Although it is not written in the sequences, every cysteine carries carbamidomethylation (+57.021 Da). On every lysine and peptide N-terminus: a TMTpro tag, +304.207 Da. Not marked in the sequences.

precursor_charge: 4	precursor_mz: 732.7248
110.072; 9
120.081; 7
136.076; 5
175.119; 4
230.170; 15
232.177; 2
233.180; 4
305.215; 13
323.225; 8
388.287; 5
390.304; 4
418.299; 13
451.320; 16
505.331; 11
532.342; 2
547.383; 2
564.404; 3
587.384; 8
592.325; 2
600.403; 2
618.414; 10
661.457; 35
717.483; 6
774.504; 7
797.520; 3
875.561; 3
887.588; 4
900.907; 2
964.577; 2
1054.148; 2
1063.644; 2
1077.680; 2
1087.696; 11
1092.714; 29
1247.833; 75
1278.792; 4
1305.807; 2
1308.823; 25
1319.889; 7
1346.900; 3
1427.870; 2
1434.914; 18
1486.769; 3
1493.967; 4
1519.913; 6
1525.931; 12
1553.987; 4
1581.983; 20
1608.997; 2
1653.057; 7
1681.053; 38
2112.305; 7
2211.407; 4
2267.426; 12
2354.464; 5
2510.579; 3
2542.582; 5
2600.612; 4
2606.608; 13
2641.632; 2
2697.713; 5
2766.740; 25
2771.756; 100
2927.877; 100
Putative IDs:
* LSIVGLKDFVPGKPLK, confident, 99%
PTMs: only the fixed ones
Monoisotopic mass: 2926.8730 Da
Error: -1.0 ppm
Cleavages seen: 14 of 15
Species: Python bivittatus
Observed mass: 2926.870 Da
Interpreted peaks: 120.081 F immonium, 305.215 whole tag, 390.304 a1, 418.299 b1, 451.320 y1, 505.331 b2, 547.383 y4^2, 564.404 y2, 587.384 PGK internal, 600.403 b3-H2O, 618.414 b3, 661.457 y3, 717.483 b4, 774.504 b5, 797.520 PGKPL internal, 887.588 b6, 1247.833 y6, 1319.889 b7, 1346.900 y7, 1434.914 b8, 1493.967 y8, 1553.987 a9, 1581.983 b9, 1608.997 y9, 1653.057 a10, 1681.053 b10, 2211.407 y12, 2267.426 b13, 2510.579 y15, 2927.877 p

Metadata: The sample originates from Python bivittatus. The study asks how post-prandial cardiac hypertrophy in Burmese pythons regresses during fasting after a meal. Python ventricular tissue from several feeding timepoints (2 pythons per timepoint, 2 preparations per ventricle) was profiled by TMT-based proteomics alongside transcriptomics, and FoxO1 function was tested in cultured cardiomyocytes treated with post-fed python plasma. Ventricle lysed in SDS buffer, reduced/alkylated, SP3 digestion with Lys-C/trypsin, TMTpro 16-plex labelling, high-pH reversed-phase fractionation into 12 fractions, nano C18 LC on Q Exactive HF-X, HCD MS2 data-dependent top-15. The enzyme used for digestion was trypsin. Instrument used: Q Exactive HF-X. Note that fragments of known charge are reported as if singly charged.